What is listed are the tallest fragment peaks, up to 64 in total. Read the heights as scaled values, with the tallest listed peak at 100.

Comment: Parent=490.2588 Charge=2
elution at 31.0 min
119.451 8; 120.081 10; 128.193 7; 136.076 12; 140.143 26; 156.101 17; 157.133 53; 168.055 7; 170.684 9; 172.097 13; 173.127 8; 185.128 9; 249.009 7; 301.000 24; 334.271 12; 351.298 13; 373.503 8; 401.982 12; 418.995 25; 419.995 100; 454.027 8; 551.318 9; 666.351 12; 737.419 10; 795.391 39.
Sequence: AIEDFGK[Lactyl]K (30%); or AIEDFGKK[Lactyl] (10%); or none of these (60%)
Precursor neutral mass: 978.503 Da
Ions assigned, assuming the first:
- 551.32: y4
- 666.35: y5
- 795.39: y6
- 185.13: b2
- 157.13: a2
- 120.08: imm(F)

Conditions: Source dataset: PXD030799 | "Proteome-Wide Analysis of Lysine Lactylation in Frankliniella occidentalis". Taxonomy: Frankliniella sp. BIOUG14947-G11. Sample conditions: material: whole insect; extract: anti-lactyllysine immunoaffinity enrichment. Digestion enzyme: trypsin. Which instrument and fragmentation? Q Exactive HF and HCD.